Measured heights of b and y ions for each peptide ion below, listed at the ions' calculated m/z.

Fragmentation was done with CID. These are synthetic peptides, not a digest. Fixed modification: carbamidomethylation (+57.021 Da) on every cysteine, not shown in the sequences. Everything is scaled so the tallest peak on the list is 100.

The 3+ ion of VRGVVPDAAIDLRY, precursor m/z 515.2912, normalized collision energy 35
1093.60 | 1 b11
1033.53 | 1 y9
978.57 | 1 b10
936.48 | 1 y8
865.49 | 30 b9
821.45 | 2 y7
794.45 | 9 b8
750.41 | 10 y6
723.41 | 6 b7
681.90 | 84 b13²⁺
679.38 | 50 y5
644.85 | 1 y12²⁺
616.34 | 1 y11²⁺
608.39 | 1 b6
603.85 | 8 b12²⁺
566.29 | 99 y4
547.30 | 15 b11²⁺
517.27 | 1 y9²⁺
511.34 | 1 b5
489.79 | 76 b10²⁺
451.27 | 20 y3
433.25 | 100 b9²⁺
412.27 | 2 b4
411.23 | 7 y7²⁺
397.73 | 29 b8²⁺
375.71 | 10 y6²⁺
362.21 | 2 b7²⁺
340.19 | 26 y5²⁺
338.18 | 5 y2
313.20 | 1 b3
304.70 | 1 b6²⁺
256.18 | 1 b2
256.17 | 1 b5²⁺
182.08 | 10 y1
169.59 | 1 y2²⁺
157.10 | 1 b3²⁺

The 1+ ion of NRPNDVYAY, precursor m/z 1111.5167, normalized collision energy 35
997.47 | 3 y8
930.44 | 37 b8
859.41 | 9 b7
841.37 | 11 y7
744.32 | 1 y6
696.34 | 11 b6
597.27 | 100 b5
515.25 | 1 y4
482.25 | 5 b4
368.20 | 1 b3

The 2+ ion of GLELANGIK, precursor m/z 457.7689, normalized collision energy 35
857.51 | 1 y8
768.43 | 22 b8
744.43 | 100 y7
655.34 | 4 b7
615.38 | 73 y6
598.32 | 9 b6
502.30 | 67 y5
484.28 | 15 b5
431.26 | 28 y4
429.26 | 56 y8²⁺
413.24 | 41 b4
372.72 | 45 y7²⁺
317.22 | 15 y3
308.19 | 1 y6²⁺
300.16 | 31 b3
260.20 | 5 y2
216.13 | 1 y4²⁺
171.11 | 59 b2
147.11 | 15 y1

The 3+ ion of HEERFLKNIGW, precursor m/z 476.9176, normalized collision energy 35
1054.54 | 1 b8
1033.59 | 1 y8
940.50 | 4 b7
877.49 | 2 y7
812.40 | 13 b6
730.42 | 2 y6
699.32 | 3 b5
646.34 | 81 y10²⁺
617.34 | 4 y5
612.83 | 100 b10²⁺
584.32 | 52 b9²⁺
581.82 | 35 y9²⁺
552.25 | 4 b4
527.78 | 20 b8²⁺
517.30 | 12 y8²⁺
489.25 | 2 y4
470.75 | 40 b7²⁺
439.25 | 1 y7²⁺
406.71 | 9 b6²⁺
396.15 | 6 b3
375.20 | 6 y3
365.72 | 2 y6²⁺
350.16 | 3 b5²⁺
309.17 | 1 y5²⁺
276.63 | 9 b4²⁺
267.11 | 18 b2
262.12 | 34 y2
205.10 | 34 y1

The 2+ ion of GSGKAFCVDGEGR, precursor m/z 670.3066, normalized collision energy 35
1195.55 | 2 y11
1165.49 | 23 b12
1138.53 | 3 y10
1108.47 | 18 b11
1010.44 | 87 y9
979.43 | 3 b10
939.40 | 90 y8
922.41 | 67 b9
807.38 | 67 b8
792.33 | 36 y7
708.31 | 10 b7
641.80 | 21 y12²⁺
632.30 | 40 y6
598.28 | 35 y11²⁺
583.25 | 19 b12²⁺
569.77 | 28 y10²⁺
554.74 | 15 b11²⁺
548.28 | 38 b6
533.23 | 100 y5
490.22 | 8 b10²⁺
470.20 | 7 y8²⁺
418.20 | 89 y4
404.19 | 20 b8²⁺
401.21 | 30 b5
396.67 | 5 y7²⁺
361.18 | 5 y3
330.18 | 10 b4
232.14 | 22 y2
202.08 | 1 b3

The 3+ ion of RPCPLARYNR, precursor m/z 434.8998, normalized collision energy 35
1146.58 | 1 y9
889.50 | 1 y7
792.45 | 1 y6
695.37 | 3 b6
679.36 | 1 y5
624.33 | 10 b5
608.33 | 1 y4
573.80 | 100 y9²⁺
525.27 | 6 y8²⁺
511.24 | 2 b4
452.23 | 15 y3
445.25 | 8 y7²⁺
426.24 | 15 b7²⁺
414.19 | 24 b3
348.19 | 3 b6²⁺
312.67 | 1 b5²⁺
304.67 | 1 y4²⁺
289.16 | 3 y2
256.13 | 6 b4²⁺
254.16 | 14 b2
226.62 | 1 y3²⁺
207.60 | 2 b3²⁺
175.12 | 8 y1

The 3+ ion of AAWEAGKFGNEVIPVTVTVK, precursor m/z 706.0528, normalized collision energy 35
1402.79 | 1 y13
1373.68 | 5 b13
1260.60 | 8 b12
1255.73 | 1 y12
1198.70 | 1 y11
1161.53 | 5 b11
1084.66 | 1 y10
1032.49 | 1 b10
987.54 | 2 y18²⁺
985.52 | 1 b19²⁺
955.62 | 8 y9
935.99 | 1 b18²⁺
918.45 | 1 b9
894.50 | 7 y17²⁺
885.46 | 2 b17²⁺
861.43 | 1 b8
856.55 | 29 y8
835.93 | 2 b16²⁺
829.98 | 11 y16²⁺
794.46 | 16 y15²⁺
785.41 | 2 b15²⁺
765.95 | 1 y14²⁺
743.47 | 100 y7
735.87 | 1 b14²⁺
714.36 | 4 b7
687.35 | 70 b13²⁺
646.41 | 2 y6
630.80 | 31 b12²⁺
628.37 | 1 y12²⁺
599.86 | 1 y11²⁺
586.26 | 2 b6
547.34 | 4 y5
542.83 | 1 y10²⁺
529.24 | 6 b5
516.75 | 1 b10²⁺
458.20 | 5 b4
446.30 | 1 y4
431.22 | 1 b8²⁺
428.78 | 8 y8²⁺
372.24 | 16 y7²⁺
347.23 | 1 y3
329.16 | 2 b3
274.18 | 1 y5²⁺
246.18 | 1 y2

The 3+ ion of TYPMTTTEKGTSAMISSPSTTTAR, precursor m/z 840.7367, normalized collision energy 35
1787.82 | 1 b17
1613.76 | 1 b15
1500.67 | 4 b14
1467.71 | 1 y15
1410.69 | 1 y14
1369.63 | 5 b13
1309.64 | 2 y13
1298.59 | 2 b12
1222.61 | 2 y12
1211.56 | 4 b11
1173.55 | 2 b23²⁺
1151.57 | 9 y11
1138.03 | 5 b22²⁺
1128.55 | 43 y22²⁺
1110.51 | 5 b10
1087.50 | 2 b21²⁺
1080.02 | 3 y21²⁺
1053.49 | 2 b9
1036.98 | 1 b20²⁺
1020.53 | 26 y10
1014.50 | 5 y20²⁺
986.46 | 3 b19²⁺
963.98 | 3 y19²⁺
942.94 | 4 b18²⁺
925.40 | 3 b8
913.45 | 1 y18²⁺
907.45 | 76 y9
894.41 | 24 b17²⁺
862.93 | 2 y17²⁺
850.90 | 4 b16²⁺
820.42 | 49 y8
807.38 | 53 b15²⁺
798.41 | 38 y16²⁺
796.35 | 14 b7
750.84 | 32 b14²⁺
734.36 | 23 y15²⁺
733.38 | 100 y7
705.85 | 3 y14²⁺
695.31 | 4 b6
685.32 | 9 b13²⁺
655.32 | 2 y13²⁺
636.33 | 5 y6
611.81 | 2 y12²⁺
606.28 | 3 b11²⁺
594.26 | 2 b5
576.29 | 6 y11²⁺
549.30 | 4 y5
493.21 | 3 b4
454.23 | 4 y9²⁺
448.25 | 2 y4
367.20 | 2 y7²⁺
362.17 | 1 b3
347.20 | 1 y3
275.15 | 1 y5²⁺
265.12 | 1 b2
246.16 | 1 y2

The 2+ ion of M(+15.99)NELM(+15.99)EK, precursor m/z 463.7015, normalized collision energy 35
780.29 | 18 b6
779.36 | 22 y6
665.32 | 52 y5
651.25 | 12 b5
536.27 | 74 y4
504.21 | 11 b4
423.19 | 100 y3
391.13 | 37 b3
390.18 | 6 y6²⁺
276.16 | 19 y2
262.09 | 31 b2
147.11 | 4 y1

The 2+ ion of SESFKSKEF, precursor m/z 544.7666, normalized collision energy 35
1001.49 | 1 y8
923.45 | 8 b8
872.45 | 54 y7
794.40 | 24 b7
785.42 | 18 y6
666.31 | 8 b6
638.35 | 27 y5
579.28 | 6 b5
510.26 | 21 y4
501.25 | 8 y8²⁺
462.23 | 70 b8²⁺
451.18 | 3 b4
436.73 | 100 y7²⁺
423.22 | 6 y3
397.71 | 2 b7²⁺
393.21 | 2 y6²⁺
319.68 | 2 y5²⁺
304.11 | 9 b3
295.13 | 3 y2
217.08 | 27 b2
166.09 | 6 y1

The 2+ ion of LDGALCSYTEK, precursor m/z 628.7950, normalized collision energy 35
1143.50 | 8 y10
1110.48 | 5 b10
1028.47 | 44 y9
981.43 | 2 b9
971.45 | 6 y8
900.41 | 75 y7
880.39 | 5 b8
787.33 | 100 y6
717.32 | 2 b7
572.25 | 8 y10²⁺
540.27 | 9 y4
514.74 | 15 y9²⁺
486.23 | 1 y8²⁺
470.26 | 15 b5
450.71 | 7 y7²⁺
394.17 | 1 y6²⁺
377.20 | 14 y3
357.18 | 22 b4
314.15 | 1 y5²⁺
286.14 | 10 b3
276.16 | 3 y2
229.12 | 11 b2

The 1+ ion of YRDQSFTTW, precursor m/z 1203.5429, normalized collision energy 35
1040.48 | 9 y8
999.45 | 73 b8
898.41 | 18 b7
884.38 | 2 y7
797.36 | 17 b6
769.35 | 22 y6
650.29 | 16 b5
641.29 | 1 y5
563.26 | 23 b4
554.26 | 3 y4
435.20 | 100 b3